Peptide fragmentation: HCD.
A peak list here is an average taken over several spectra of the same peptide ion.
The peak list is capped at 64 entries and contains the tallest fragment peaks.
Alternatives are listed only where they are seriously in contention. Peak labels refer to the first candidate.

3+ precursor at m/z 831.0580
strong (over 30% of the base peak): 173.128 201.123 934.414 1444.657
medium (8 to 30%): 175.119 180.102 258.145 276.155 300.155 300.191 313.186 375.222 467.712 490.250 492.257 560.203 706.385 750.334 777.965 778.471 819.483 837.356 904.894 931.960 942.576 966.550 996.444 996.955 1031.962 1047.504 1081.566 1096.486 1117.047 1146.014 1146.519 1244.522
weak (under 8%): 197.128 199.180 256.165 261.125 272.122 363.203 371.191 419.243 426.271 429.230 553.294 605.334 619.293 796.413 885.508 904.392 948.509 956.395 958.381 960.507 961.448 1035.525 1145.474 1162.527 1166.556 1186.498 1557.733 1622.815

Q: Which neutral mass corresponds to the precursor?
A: That works out to 2490.152 Da: (m/z − 1.00728) × 3.

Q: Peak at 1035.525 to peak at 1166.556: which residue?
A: The peaks are 131.031 apart, matching methionine (M) with residue mass 131.040.

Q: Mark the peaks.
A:
276.155,y2+ +EK
375.222,y3+ +V
490.250,y4+ +D
619.293,y5+ +E
750.334,y6+ +M
837.356,y7+ +S
934.414,y8+ +P
467.712,y8++
1047.504,y9+ +L
1162.527,y10+ +D
904.392,y15++
996.444,y17++ +AL
1031.962,y18++ +A
1096.486,y19++ +E
1146.014,y20++ +V
201.123,b2+ +SI
300.191,b3+ +V
429.230,b4+ +E
1035.525,b10+
1166.556,b11+ +M
1444.657,b13+ +YD
1557.733,b14+ +L
258.145,y2-H2O+
553.294,b6-H2O+
173.128,a2+
256.165,internal-AAL
272.122,internal-EAA
300.155,internal-VEA
371.191,internal-VEAA
560.203,internal-PSMED
904.894,y15++ isotope
996.955,y17++ isotope
1146.519,y20++ isotope

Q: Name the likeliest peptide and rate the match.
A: SIVEAALLDTMYDLPSMEDVEK, carrying a sodium ion in place of a proton (+21.982 Da) at an undetermined site (firm)

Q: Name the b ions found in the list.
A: b2, b3, b4, b10, b11, b13 and b14.

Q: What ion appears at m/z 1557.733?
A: What appears at m/z 1557.733 is b14+, namely the first 14 residues (SIVEAALLDTMYDL), charge 1+.